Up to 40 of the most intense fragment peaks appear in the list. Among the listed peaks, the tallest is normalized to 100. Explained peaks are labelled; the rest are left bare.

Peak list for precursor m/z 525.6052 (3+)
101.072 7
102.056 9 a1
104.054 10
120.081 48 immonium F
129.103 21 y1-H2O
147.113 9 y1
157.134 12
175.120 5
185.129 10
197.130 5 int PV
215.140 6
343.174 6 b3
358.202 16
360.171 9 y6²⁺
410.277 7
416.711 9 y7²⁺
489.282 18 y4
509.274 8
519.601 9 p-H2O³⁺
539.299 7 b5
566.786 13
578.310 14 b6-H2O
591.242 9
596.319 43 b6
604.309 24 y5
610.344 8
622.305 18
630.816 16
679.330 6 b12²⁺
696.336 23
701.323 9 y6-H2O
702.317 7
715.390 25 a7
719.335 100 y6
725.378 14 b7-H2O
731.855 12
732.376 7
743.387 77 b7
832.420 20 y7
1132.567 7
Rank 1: EGRPVGFIDDDRAK
ID confidence: 0.99
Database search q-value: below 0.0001
From protein: Capsular polysaccharide biosynthesis protein CapD (DEACI_0264, A0A8S0W1N8)
Protein's organism: Acididesulfobacillus acetoxydans
Measured neutral mass: 1573.794 Da
Stretches of unproven order: E1-R3, P4-V5, D11-R12

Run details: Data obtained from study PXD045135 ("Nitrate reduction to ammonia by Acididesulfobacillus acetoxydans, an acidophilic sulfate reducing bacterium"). organism=Acididesulfobacillus acetoxydans. The sample: strain: DSM 29876; material: cells; medium: anoxic basal medium with glycerol and yeast extract; time: mid-exponential phase; treatment: nitrate as electron acceptor (20 mM nitrate). Digested with trypsin. Tandem mass spectra were obtained on Orbitrap Exploris 480 by means of HCD fragmentation.